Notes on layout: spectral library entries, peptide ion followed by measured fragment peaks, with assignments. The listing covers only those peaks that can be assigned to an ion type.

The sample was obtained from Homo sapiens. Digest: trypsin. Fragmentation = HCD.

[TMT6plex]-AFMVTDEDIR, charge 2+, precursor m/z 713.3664
112.087	2	immonium R-NH3
120.081	6	immonium F
158.092	6	y1-NH3+
175.119	35	y1+
183.112	2	int(VT-H2O)
201.124	3	int(VT)
217.082	4	int(TD)
230.170	48	cleaved tag
245.077	3	int(DE)
271.177	9	y2-NH3+
273.212	10	a1+
279.116	2	int(FM)
288.203	100	y2+
301.208	19	b1+
403.230	3	y3+
420.281	5	a2+
448.276	20	b2+
461.151	2	int(TDED)
532.273	10	y4+
551.321	5	a3+
579.317	26	b3+
650.391	2	a4+
678.385	14	b4+
748.348	2	y6+
779.433	4	b5+
847.419	3	y7+
894.460	14	b6+
978.457	4	y8+
1023.503	3	b7+
1125.525	8	y9+
1138.529	23	b8+
Match confidence: near certain, 99%

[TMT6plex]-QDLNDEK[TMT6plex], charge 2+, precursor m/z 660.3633
230.170	100	cleaved tag
330.233	6	a1+
358.228	12	b1+
376.276	27	y1+
473.254	37	b2+
487.310	6	y2-H2O+
505.319	24	y2+
558.348	5	a3+
586.339	7	b3+
620.337	9	y3+
651.350	6	precursor-H2O++
651.844	7	precursor-NH3++
700.383	6	b4+
734.384	9	y4+
815.410	25	b5+
847.472	13	y5+
944.447	11	b6+
962.489	16	y6+
Match confidence: near certain, 98%